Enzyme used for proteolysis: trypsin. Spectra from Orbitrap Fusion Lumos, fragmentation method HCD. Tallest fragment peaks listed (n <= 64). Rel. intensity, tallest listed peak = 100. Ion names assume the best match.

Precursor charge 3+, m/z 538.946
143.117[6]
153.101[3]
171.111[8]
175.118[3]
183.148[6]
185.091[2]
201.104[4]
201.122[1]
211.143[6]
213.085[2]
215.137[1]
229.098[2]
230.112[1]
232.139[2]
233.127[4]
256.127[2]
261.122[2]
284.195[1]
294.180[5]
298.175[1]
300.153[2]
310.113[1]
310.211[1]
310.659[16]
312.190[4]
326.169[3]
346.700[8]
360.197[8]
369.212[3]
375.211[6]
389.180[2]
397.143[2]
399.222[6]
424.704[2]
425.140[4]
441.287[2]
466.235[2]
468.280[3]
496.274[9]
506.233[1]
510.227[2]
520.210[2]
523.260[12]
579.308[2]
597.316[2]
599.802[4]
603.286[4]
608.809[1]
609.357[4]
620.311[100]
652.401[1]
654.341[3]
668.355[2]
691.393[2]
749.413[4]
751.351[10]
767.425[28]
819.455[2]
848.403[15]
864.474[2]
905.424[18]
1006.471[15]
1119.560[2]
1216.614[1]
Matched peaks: 175.118: y1 +R, 232.139: y2 +G, 360.197: y3 +Q, 523.260: y4 +Y, 620.311: y5 +P, 310.659: y5^2, 751.351: y6 +M, 848.403: y7 +P, 424.704: y7^2, 905.424: y8 +G, 1006.471: y9 +T, 1119.560: y10 +L, 1216.614: y11 +P, 608.809: y11^2, 171.111: b2 +VA, 284.195: b3 +L, 399.222: b4 +D, 496.274: b5 +P, 609.357: b6 +L, 767.425: b8 +TG, 864.474: b9 +P, 506.233: y4-17, 603.286: y5-17, 599.802: y11-18^2, 153.101: b2-18, 749.413: b8-18, 143.117: a2, 468.280: a5, 183.148: PL-28 internal, 185.091: DP-28 internal, 201.104: PM-28 internal, 211.143: PL internal, 213.085: DP internal, 215.137: LT internal, 229.098: PM internal, 233.127: PY-28 internal, 256.127: TGP internal, 261.122: PY internal, 294.180: PLT-18 internal, 300.153: ALD internal, 312.190: PLT internal, 326.169: LDP internal, 369.212: PLTG internal, 389.180: PYQ internal
Peptide: VALDPLTGPMPYQGR
Estimated confidence: 99%
Molecular formula: C72H115N19O21S
Calculated mass: 1613.8236 Da
Share of listed intensity explained: 88%
Bonds covered: 13 of 14
Neutral mass: 1613.816 Da